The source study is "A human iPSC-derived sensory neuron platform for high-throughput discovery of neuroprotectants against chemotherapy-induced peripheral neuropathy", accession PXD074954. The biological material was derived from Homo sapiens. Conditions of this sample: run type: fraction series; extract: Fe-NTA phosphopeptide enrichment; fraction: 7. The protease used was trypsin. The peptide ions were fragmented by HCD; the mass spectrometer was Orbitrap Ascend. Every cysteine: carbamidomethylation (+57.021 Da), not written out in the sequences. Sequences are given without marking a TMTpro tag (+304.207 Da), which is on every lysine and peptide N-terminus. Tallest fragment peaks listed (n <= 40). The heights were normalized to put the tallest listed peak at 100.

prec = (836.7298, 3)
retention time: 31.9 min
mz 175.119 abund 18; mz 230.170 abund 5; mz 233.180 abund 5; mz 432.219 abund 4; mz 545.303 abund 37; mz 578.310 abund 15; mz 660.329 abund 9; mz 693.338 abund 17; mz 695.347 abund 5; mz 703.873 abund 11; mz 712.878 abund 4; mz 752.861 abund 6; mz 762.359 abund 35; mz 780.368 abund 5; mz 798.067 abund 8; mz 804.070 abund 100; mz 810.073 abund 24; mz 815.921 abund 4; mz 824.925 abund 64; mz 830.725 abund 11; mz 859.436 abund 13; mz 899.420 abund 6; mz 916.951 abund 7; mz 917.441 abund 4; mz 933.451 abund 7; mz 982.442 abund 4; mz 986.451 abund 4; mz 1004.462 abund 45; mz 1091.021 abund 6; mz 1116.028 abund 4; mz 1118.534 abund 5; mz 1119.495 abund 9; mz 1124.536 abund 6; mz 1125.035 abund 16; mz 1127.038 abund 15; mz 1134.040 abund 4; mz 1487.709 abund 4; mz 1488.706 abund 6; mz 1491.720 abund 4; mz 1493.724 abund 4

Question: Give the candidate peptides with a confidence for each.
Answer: GTDDS[Phospho]PKDSQEDLQER
Confidence in the match: 0.99

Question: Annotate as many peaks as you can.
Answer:
  175.12 y1
  432.22 y3
  545.30 y4
  578.31 b3
  660.33 y5
  693.34 b4
  695.35 b7^2
  703.87 b8-H3PO4^2
  752.86 b8^2
  762.36 b5-H3PO4
  804.07 parent-H3PO4^3
  815.92 y11-H2O^2
  824.93 y11^2
  830.73 parent-H2O^3
  859.44 y12-H3PO4^2
  899.42 y7-H2O
  916.95 y13-H3PO4^2
  933.45 b12-H3PO4^2
  982.44 b12^2
  986.45 y8-H2O
  1004.46 y8
  1119.50 y9

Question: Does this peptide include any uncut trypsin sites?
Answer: n = 1; after K7.

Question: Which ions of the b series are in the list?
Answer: b3, b4, b7, b8 and b12.

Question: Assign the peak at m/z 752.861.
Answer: m/z 752.861 = b8^2; the first 8 residues (GTDDSPKD), charge 2+.